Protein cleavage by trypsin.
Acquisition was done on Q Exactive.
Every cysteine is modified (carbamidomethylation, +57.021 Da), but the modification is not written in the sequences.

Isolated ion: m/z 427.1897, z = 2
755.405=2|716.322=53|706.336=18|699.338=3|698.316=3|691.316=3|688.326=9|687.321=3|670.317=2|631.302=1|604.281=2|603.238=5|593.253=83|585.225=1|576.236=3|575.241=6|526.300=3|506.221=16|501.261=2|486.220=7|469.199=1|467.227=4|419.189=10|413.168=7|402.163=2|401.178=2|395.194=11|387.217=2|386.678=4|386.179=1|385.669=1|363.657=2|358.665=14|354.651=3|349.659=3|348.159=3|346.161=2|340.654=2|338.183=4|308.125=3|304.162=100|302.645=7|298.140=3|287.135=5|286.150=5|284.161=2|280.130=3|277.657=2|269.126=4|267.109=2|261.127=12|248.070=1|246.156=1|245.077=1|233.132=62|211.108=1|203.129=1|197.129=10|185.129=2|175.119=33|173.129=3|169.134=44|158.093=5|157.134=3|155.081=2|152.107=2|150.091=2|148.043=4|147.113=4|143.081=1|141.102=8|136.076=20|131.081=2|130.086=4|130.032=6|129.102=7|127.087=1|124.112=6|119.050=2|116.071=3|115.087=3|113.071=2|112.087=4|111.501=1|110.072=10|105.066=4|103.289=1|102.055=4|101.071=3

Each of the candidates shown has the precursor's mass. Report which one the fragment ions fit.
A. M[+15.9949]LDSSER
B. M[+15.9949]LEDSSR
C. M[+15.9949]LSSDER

Select C (M[+15.9949]LSSDER). A count of matched b and y ions gives 5 for A, 4 for B and 8 for C.

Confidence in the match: near certain
Matched peaks: 102.055 E immonium | 112.087 R-NH3 immonium | 158.093 y(1)-NH3 | 175.119 y(1) | 197.129 b(2)-CH4SO | 233.132 a(2) | 245.077 DE internal | 261.127 b(2) | 284.161 b(3)-CH4SO | 286.150 y(2)-H2O | 287.135 y(2)-NH3 | 304.162 y(2) | 348.159 b(3) | 395.194 precursor-CH4SO++ | 401.178 y(3)-H2O | 402.163 y(3)-NH3 | 419.189 y(3) | 486.220 b(5)-CH4SO | 506.221 y(4) | 575.241 y(5)-H2O | 593.253 y(5) | 688.326 y(6)-H2O | 706.336 y(6)